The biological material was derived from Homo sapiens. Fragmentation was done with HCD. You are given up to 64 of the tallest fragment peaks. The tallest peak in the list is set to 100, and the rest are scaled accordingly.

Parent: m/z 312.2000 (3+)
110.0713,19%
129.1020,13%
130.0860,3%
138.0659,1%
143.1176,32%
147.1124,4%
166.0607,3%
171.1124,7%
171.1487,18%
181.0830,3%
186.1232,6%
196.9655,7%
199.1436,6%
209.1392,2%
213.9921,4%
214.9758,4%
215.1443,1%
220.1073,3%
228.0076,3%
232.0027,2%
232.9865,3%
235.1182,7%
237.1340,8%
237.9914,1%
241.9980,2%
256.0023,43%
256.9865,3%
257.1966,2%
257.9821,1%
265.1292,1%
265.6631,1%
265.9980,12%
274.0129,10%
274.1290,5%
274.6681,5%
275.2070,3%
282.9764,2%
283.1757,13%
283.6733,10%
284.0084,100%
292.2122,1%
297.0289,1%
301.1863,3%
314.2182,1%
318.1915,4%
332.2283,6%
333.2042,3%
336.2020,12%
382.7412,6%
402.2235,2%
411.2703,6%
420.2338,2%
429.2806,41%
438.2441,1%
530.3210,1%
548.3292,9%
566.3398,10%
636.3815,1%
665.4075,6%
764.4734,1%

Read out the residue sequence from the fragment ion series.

Precursor m/z = 312.2000, charge = 3+, neutral mass = 933.578 Da.

y series | from C-terminus | start H2O + H+ (19.018):
y1 147.1124: +128.0946 = K
y2 275.2070: +128.0946 = K
y3 332.2283: +57.0213 = G
y4 429.2806: +97.0523 = P
y5 566.3398: +137.0592 = H
y6 665.4075: +99.0677 = V
y7 764.4734: +99.0659 = V
MH+ minus the last y ion: 170.11 = possibly A + V, or G + L/I (order not shown)

These singly charged ions give only part of the sequence: <170.11>VVHPGKK.

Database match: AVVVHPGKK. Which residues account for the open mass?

- AV: calculated 170.106, observed 170.11
The whole peptide comes to 933.576 Da, against 933.578 measured.

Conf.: 99%
Peak identities:
110.0713 → imm H
129.1020 → y1-18
130.0860 → y1-17
143.1176 → a2
147.1124 → y1
171.1124 → b2
215.1443 → y4^2
257.1966 → y2-18
275.2070 → y2
283.1757 → int(PGK)
283.6733 → y5^2
314.2182 → y3-18
332.2283 → y3
333.2042 → y6^2
336.2020 → int(VVH)
382.7412 → y7^2
411.2703 → y4-18
420.2338 → int(HPGK)
429.2806 → y4
566.3398 → y5
665.4075 → y6
764.4734 → y7